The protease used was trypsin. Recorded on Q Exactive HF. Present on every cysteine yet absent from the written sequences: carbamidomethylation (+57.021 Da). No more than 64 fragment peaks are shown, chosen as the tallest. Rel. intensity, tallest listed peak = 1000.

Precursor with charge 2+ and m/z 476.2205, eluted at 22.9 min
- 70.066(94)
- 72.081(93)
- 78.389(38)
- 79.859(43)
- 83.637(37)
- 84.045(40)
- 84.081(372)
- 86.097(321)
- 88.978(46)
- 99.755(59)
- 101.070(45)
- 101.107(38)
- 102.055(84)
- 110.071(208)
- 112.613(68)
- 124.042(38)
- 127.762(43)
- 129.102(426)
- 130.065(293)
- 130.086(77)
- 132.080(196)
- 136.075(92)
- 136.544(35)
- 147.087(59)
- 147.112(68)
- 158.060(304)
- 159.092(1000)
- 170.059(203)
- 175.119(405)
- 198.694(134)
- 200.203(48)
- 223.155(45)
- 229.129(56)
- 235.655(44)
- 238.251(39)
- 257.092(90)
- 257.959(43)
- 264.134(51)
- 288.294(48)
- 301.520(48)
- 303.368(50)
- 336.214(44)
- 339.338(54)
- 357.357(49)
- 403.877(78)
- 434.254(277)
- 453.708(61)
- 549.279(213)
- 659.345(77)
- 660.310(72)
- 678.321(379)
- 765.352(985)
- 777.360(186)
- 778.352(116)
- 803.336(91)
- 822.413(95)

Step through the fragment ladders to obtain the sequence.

The precursor ion at m/z 476.2205 carries charge 2+, so its neutral mass is 950.426 Da.

y ladder from the C-terminus, baseline water + proton = 19.018:
y1 175.119: +156.101 = R
y3 434.254: +259.135 = a gap that fits K + M (order open)
y4 549.279: +115.025 = D
y5 678.321: +129.042 = E
y6 765.352: +87.031 = S
From the final y ion to the full peptide (MH+): 186.08 = W

Result: WSED[gap 259.135]R, incomplete where a mass is shown.

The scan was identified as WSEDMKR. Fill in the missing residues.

MK weighs 259.135, for the gap of 259.135.
Calculated mass 950.428 Da; observed 950.426 Da.

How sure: 0.98
Assignments: imm(W) = 159.092 | y6 = 765.352 | y1 = 175.119 | y5 = 678.321 | imm(K-NH3) = 84.081 | y3 = 434.254 | y4 = 549.279 | imm(E) = 102.055 | y5-H2O = 660.310 | imm(E-H2O) = 84.045 | imm(K) = 101.107